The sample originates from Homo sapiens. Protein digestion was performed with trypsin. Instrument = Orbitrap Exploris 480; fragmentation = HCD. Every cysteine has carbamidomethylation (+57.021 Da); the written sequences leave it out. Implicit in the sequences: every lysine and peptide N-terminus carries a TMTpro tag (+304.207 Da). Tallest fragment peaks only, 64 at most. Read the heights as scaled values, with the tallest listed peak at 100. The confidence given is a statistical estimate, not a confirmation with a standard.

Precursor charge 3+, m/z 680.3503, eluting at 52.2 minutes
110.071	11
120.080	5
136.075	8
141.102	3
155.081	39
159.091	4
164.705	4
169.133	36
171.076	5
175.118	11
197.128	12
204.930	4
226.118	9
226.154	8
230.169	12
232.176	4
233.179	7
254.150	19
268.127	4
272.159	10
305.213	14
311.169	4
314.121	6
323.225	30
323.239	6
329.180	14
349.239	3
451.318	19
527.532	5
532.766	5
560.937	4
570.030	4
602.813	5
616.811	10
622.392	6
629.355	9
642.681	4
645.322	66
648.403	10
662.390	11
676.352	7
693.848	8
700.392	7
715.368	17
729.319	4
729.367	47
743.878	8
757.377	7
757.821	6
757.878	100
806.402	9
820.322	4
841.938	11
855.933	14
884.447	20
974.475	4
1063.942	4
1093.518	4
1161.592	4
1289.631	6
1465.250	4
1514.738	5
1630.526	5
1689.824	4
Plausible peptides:
* SGDRGETGPAGPAGPVGPVG: 0.99
Mods: only the fixed ones; Chemical formula: C80[13C]7H140N24[15N]2O30; Precursor error: -5.6 ppm; Bonds covered: 9 of 19; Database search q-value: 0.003; Protein's organism: Homo sapiens; Observed mass: 2038.029 Da; Specificity: one end was not made by the enzyme; Residues whose order the peaks leave open: S1-G8, P9-A10, P18-G20
Assigned peaks:
mz,ion
155.081,int(GP)
169.133,int(PV-CO)
197.128,int(PV)
226.118,int(GPA)
254.150,y3-H2O
272.159,y3
305.213,intact tag
311.169,y4-H2O
329.180,y4
532.766,b8 2+
616.811,b10 2+
645.322,b11 2+
693.848,b12 2+
729.367,b13 2+
757.878,b14 2+
806.402,b15 2+
855.933,b16 2+
884.447,b17 2+
1289.631,b11
1514.738,b14